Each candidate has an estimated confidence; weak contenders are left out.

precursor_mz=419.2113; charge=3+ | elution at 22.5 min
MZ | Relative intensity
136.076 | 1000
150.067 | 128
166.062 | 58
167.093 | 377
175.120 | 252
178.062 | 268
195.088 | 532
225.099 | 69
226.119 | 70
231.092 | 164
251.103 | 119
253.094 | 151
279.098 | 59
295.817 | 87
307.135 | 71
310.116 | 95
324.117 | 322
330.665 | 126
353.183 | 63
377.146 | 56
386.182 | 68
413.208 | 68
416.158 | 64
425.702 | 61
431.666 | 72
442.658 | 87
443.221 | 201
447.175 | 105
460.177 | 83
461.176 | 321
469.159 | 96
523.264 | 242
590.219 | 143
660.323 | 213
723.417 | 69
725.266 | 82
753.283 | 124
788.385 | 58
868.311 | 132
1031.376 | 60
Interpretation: QELPQHGYQR (confidence 99%)
Elemental formula: C54H82N18O17
Intensity explained: 37%
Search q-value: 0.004
Neutral mass: 1254.612 Da
Cleavage: one end was not made by the enzyme
Order not shown by the fragments: Q1-L3, G7-Q9
Peaks accounted for:
- 136.076: immonium Y
- 175.120: y1
- 295.817: y7+++
- 330.665: y5++
- 353.183: b3-H2O
- 386.182: y6-NH3++
- 413.208: prec-H2O+++
- 443.221: y7++
- 523.264: y4
- 660.323: y5
- 788.385: y6

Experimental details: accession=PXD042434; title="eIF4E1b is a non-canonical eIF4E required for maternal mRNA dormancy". The sample under study is from Danio rerio. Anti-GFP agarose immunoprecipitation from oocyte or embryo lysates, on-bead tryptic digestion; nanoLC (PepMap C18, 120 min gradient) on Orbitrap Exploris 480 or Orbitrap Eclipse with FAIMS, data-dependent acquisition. Peptides were generated by digestion with trypsin. The experiment used HCD for fragmentation.